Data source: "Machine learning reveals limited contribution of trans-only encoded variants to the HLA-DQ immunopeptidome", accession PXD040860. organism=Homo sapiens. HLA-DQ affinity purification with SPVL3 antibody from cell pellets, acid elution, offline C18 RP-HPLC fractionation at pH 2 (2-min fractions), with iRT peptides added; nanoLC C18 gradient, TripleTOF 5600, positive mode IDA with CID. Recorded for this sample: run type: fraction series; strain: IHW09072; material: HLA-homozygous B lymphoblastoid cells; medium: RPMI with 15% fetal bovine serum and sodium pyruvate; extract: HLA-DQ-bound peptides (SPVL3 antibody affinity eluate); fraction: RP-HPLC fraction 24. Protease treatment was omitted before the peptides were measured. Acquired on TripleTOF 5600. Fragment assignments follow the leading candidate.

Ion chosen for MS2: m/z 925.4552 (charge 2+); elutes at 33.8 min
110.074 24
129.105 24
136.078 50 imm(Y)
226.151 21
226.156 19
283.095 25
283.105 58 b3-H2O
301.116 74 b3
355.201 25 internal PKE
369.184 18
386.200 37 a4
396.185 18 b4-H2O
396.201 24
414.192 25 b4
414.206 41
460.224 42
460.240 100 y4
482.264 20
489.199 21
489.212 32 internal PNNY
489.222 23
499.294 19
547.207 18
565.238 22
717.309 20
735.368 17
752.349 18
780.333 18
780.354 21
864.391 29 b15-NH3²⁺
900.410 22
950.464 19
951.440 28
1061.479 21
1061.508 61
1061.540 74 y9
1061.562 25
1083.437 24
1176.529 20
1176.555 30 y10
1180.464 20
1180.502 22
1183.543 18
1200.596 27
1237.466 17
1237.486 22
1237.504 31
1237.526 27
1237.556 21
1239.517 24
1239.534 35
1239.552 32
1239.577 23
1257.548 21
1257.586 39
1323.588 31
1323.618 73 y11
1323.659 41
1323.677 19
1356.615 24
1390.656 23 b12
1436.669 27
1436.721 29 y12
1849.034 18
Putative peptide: EGNLIFDPNNYLPKES (90%)
Chemical formula: C83H124N20O28
Precursor error: +3.5 ppm
Matched intensity: 36%
Cleavages seen: 6 of 15
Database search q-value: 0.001
From protein: Apolipoprotein B-100 (APOB, P04114)
Taxon: Homo sapiens
Observed mass: 1848.896 Da
Residues the ladder does not order: E1-N3, P8-L12, P13-S16